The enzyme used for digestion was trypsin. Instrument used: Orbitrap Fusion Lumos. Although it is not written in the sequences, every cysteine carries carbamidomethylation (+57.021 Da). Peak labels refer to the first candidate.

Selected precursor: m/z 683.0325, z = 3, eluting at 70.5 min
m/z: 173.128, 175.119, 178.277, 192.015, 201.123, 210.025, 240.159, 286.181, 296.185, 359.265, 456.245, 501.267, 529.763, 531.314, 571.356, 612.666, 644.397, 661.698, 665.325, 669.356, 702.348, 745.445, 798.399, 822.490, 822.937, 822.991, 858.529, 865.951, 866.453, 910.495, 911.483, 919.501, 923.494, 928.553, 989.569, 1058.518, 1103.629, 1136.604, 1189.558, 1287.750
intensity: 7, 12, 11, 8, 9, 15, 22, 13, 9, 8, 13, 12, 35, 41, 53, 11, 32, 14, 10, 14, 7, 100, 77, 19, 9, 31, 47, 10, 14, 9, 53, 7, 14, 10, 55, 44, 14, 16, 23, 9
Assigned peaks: 359.27 = y(3) +VIK, 531.31 = y(5) +GD, 644.40 = y(6) +I, 745.45 = y(7) +T, 858.53 = y(8) +L, 989.57 = y(9) +M, 1136.60 = y(10) +M(+15.99), 501.27 = b(5), 669.36 = b(7) +PA, 798.40 = b(8) +E, 911.48 = b(9) +L, 456.25 = b(9)^2, 1058.52 = b(10) +M(+15.99), 529.76 = b(10)^2, 1189.56 = b(11) +M, 702.35 = b(13)^2 +LT, 661.70 = prec-64^3, 173.13 = int(LS-28), 201.12 = int(LS)
Suggested sequence: KGDLSPAELM(+15.99)MLTIGDVIK
Confidence in the match: 99%
Modified residues: oxidation on M10; Calculated monoisotopic mass: 2046.0741 Da; Precursor mass error: +0.8 ppm; Explained intensity: 66%; Residues the ladder does not order: K1-S5, P6-A7, G15-D16, V17-K19